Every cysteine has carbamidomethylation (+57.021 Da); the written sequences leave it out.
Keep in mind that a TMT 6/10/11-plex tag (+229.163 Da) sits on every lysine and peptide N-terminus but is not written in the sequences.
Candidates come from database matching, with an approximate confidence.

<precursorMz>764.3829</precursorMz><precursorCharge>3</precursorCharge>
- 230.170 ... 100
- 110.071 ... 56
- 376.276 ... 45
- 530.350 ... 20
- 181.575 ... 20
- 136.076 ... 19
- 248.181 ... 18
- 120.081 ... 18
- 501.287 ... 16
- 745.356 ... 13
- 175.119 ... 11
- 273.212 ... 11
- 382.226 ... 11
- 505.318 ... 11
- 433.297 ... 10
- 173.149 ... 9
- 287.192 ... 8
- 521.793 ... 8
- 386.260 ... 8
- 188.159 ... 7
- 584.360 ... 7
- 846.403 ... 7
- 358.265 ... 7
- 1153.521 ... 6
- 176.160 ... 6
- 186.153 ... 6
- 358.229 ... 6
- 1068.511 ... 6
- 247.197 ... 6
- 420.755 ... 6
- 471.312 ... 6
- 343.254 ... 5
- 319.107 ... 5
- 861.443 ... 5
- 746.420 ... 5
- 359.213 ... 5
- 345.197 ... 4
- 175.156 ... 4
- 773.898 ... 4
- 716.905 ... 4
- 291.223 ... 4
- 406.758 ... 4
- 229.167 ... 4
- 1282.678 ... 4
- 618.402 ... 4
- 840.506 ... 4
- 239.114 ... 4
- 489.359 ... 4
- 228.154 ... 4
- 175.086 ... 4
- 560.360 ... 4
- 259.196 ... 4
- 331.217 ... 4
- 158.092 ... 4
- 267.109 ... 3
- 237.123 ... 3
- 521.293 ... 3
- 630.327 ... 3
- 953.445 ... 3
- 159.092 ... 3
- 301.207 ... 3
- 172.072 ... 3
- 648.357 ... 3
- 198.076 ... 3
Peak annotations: 376.276 [y1], 382.226 [y4 2+], 1282.678 [y9], 773.898 [y11 2+], 953.445 [y14 2+], 287.192 [b1], 386.260 [b2], 501.287 [b3], 630.327 [b4], 745.356 [b5], 846.403 [b6], 1153.521 [b9], 746.420 [y4-NH3], 861.443 [y5-NH3], 259.196 [a1], 358.265 [a2], 120.081 [imm. F], 136.076 [imm. Y], 230.170 [whole tag]
Candidate: GVN(+0.98)EDTYSGFLDCARK
Reliability: 0.99
Mods: deamidation on N3
Formula: C93[13C]8H157N23[15N]2O33S
Calculated mass: 2290.1305 Da
Precursor error: -1.6 ppm
Share of listed intensity explained: 46%
Bond coverage: 10 of 15
Protein's organism: Mus musculus
Precursor neutral mass: 2290.127 Da
Residues whose order the peaks leave open: S8-G9, F10-D12, C13-R15

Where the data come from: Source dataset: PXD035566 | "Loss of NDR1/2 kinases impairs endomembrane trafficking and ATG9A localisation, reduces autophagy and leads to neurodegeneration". The sample was obtained from Mus musculus. Sample conditions: strain: C57BL/6J background; material: hippocampus; time: postnatal day 20; extract: total proteome (phospho-enrichment flow-through), high-pH reversed-phase fraction; tmt mix: 5 control and 5 Ndr1/2 double knockout hippocampi; fraction: high-pH fraction 4. Digested with trypsin. Spectra were acquired by HCD fragmentation; the instrument was Orbitrap Eclipse.